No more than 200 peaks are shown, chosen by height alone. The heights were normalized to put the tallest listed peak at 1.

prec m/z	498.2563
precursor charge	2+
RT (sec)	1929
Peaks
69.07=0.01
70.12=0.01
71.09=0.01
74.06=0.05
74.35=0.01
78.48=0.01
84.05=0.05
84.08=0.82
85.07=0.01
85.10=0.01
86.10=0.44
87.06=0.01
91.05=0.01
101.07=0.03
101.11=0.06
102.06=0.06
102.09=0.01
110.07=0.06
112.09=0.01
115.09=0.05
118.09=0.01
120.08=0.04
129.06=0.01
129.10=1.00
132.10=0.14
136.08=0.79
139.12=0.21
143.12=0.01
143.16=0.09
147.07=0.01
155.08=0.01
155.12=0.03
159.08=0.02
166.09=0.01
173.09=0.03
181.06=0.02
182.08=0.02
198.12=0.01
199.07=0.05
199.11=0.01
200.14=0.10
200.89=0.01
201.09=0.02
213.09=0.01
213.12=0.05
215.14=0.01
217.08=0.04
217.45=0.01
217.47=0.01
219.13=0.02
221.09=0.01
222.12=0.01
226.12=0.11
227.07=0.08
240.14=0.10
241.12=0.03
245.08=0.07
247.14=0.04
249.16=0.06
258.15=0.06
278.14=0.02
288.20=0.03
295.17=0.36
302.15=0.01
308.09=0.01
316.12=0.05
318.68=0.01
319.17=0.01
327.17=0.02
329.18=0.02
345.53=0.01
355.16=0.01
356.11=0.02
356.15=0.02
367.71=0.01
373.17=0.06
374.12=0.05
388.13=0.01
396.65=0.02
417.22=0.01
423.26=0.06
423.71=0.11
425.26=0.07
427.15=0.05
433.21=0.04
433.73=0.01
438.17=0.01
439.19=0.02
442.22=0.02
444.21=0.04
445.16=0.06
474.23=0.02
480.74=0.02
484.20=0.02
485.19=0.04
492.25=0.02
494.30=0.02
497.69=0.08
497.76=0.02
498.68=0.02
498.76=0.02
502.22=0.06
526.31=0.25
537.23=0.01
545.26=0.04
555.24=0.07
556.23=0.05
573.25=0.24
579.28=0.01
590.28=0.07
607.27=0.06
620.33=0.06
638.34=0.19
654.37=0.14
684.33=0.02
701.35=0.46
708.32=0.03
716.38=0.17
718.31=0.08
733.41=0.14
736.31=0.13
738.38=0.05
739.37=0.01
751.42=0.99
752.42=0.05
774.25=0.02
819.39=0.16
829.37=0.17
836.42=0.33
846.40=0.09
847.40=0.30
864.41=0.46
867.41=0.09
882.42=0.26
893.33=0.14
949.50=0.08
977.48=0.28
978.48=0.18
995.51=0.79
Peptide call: KEDEAKYI (confidence 99%)
Modifications: none
Precursor mass error: +0.9 ppm
Share of listed intensity explained: 38%
Cleavages seen: 7 of 7
Precursor neutral mass: 994.498 Da
Assignments:
132.10,y(1)+
295.17,y(2)+
423.26,y(3)+
494.30,y(4)+
738.38,y(6)+
867.41,y(7)+
258.15,b(2)+
373.17,b(3)+
502.22,b(4)+
573.25,b(5)+
701.35,b(6)+
864.41,b(7)+
240.14,b(2)-H2O+
241.12,b(2)-NH3+
355.16,b(3)-H2O+
356.15,b(3)-NH3+
484.20,b(4)-H2O+
485.19,b(4)-NH3+
555.24,b(5)-H2O+
556.23,b(5)-NH3+
684.33,b(6)-NH3+
846.40,b(7)-H2O+
423.71,b(7)-H2O++
101.11,a(1)+
545.26,a(5)+
316.12,int. DEA
329.18,int. EAK
374.12,int. EDE
444.21,int. DEAK
445.16,int. EDEA
492.25,int. EAKY
84.05,Imm-E-H2O
84.08,Imm-K-NH3
86.10,Imm-L/I
102.06,Imm-E
136.08,Imm-Y

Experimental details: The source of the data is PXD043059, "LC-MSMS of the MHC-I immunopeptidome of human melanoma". The biological source of the sample is Homo sapiens. The sample: extract: MHC class I immunoprecipitated peptides. These peptides were analyzed without prior protease digestion. Analysis was carried out on orbitrap.